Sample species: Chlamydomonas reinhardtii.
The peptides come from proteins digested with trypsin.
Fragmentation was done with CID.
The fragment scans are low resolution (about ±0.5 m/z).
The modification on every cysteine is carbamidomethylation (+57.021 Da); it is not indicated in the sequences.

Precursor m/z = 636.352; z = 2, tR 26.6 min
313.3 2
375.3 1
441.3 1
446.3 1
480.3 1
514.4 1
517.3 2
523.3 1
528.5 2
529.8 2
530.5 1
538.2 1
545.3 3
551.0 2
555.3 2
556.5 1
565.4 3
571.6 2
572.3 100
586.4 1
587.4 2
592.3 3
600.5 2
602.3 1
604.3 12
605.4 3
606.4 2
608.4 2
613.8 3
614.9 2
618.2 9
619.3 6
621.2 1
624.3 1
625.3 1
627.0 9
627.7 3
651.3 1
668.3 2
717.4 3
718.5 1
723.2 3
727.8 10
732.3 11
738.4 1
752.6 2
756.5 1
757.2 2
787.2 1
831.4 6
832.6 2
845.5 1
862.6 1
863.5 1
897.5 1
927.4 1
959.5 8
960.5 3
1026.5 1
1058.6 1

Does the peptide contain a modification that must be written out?
No, nothing to report.

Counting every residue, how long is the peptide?
Residues: 13.

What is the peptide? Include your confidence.
AAAVQNISAAEVK - very high, 99%

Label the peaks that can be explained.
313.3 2 none
375.3 1 none
441.3 1 none
446.3 1 none
480.3 1 none
514.4 1 none
517.3 2 none
523.3 1 none
528.5 2 none
529.8 2 none
530.5 1 none
538.2 1 none
545.3 3 none
551.0 2 none
555.3 2 b(6)
556.5 1 none
565.4 3 y(11)++
571.6 2 none
572.3 100 none
586.4 1 none
587.4 2 none
592.3 3 none
600.5 2 none
602.3 1 none
604.3 12 y(6)
605.4 3 y(6) isotope
606.4 2 none
608.4 2 none
613.8 3 none
614.9 2 none
618.2 9 none
619.3 6 none
621.2 1 none
624.3 1 none
625.3 1 none
627.0 9 parent-H2O++
627.7 3 none
651.3 1 none
668.3 2 b(7)
717.4 3 y(7)
718.5 1 y(7) isotope
723.2 3 none
727.8 10 none
732.3 11 none
738.4 1 none
752.6 2 none
756.5 1 none
757.2 2 none
787.2 1 none
831.4 6 y(8)
832.6 2 y(8) isotope
845.5 1 none
862.6 1 none
863.5 1 none
897.5 1 none
927.4 1 none
959.5 8 y(9)
960.5 3 y(9) isotope
1026.5 1 none
1058.6 1 none

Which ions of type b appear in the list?
b6 and b7.